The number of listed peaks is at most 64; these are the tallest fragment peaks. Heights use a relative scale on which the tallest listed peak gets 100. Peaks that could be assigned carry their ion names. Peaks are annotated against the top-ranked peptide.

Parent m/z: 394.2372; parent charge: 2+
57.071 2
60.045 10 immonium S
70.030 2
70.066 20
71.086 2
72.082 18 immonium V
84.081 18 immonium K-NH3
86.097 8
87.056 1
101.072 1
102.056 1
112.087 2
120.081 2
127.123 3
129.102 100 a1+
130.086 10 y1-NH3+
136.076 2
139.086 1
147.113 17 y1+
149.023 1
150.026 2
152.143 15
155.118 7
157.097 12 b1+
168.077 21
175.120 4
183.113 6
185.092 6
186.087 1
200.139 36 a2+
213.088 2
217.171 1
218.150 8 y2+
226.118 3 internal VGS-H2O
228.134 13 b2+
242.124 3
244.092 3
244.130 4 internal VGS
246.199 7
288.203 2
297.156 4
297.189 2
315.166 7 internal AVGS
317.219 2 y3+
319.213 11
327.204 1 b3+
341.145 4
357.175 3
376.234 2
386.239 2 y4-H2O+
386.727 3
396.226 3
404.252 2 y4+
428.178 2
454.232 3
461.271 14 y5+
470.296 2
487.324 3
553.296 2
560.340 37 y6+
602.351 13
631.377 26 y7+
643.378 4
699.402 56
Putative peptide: (+57.02)-VAVGSVAK
Confidence: good, 85%
Close rivals: none found
Modified residues: carbamidomethylation on the N-terminus; Monoisotopic mass: 786.4600 Da; Error: -0.1 ppm; Explained intensity: 58%; Bonds covered: 7 of 7; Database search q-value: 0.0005; From protein: SusC-like TonB-dependent receptor (Fjoh_0403, A5FMY7); Species: Flavobacterium johnsoniae; Order not shown by the fragments: none

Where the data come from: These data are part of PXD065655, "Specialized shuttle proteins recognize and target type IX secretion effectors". Derived from Flavobacterium johnsoniae. Sample conditions: strain: CJ1827 (streptomycin-resistant derivative of ATCC 17061); material: cell lysate; medium: Casitone Yeast Extract (CYE); extract: anti-GFP co-immunoprecipitation after DSSO cross-linking. Cleavage enzyme: trypsin. The measurements were made on Q Exactive Plus. Peaks come from MaxQuant's processed lists, in which most multiply charged fragments are given as 1+.